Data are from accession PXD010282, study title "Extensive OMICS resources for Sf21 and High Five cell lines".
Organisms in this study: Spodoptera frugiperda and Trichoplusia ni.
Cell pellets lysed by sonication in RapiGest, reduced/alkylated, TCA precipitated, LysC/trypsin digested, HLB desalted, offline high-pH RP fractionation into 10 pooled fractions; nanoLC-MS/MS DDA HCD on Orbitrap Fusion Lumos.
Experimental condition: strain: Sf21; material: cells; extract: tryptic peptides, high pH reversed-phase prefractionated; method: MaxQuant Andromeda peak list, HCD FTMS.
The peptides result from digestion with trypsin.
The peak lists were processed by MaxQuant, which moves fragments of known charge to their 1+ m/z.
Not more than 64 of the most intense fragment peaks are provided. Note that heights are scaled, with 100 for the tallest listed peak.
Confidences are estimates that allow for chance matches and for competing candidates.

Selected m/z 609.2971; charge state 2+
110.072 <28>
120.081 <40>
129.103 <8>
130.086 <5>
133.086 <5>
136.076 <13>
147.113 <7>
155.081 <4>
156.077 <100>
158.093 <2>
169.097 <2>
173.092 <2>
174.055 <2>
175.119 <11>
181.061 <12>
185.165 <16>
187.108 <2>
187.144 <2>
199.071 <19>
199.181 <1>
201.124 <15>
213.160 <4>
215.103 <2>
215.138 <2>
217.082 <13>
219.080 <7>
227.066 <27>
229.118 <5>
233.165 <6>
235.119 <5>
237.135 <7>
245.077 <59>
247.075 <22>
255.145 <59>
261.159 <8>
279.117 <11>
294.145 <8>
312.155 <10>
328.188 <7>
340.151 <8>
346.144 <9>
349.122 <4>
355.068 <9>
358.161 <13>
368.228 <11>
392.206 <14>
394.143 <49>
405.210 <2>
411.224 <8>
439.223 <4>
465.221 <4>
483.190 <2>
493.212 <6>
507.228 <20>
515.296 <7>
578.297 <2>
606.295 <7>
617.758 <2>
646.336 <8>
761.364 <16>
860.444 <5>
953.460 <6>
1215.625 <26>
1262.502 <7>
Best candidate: EDLVDMFIVH, probability 99%
Monoisotopic mass: 1216.5798 Da
Cleavages seen: 8 of 9
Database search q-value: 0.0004
Observed mass: 1216.580 Da
Assignments: 110.072: immonium H, 120.081: immonium F, 156.077: y1, 185.165: internal-LV-CO, 187.108: internal-VD-CO, 201.124: internal-DL-CO, 213.160: internal-LV, 215.103: internal-VD, 217.082: a2, 219.080: internal-DM-CO, 227.066: b2-H2O, 229.118: internal-DL, 233.165: internal-FI-CO, 237.135: y2-H2O, 245.077: b2, 247.075: internal-DM, 255.145: y2, 261.159: internal-FI, 279.117: internal-MF, 328.188: internal-DLV, 340.151: b3-H2O, 346.144: internal-VDM, 358.161: b3, 368.228: y3, 394.143: internal-DMF, 439.223: b4-H2O, 493.212: internal-VDMF, 507.228: internal-DMFI, 515.296: y4, 646.336: y5, 761.364: y6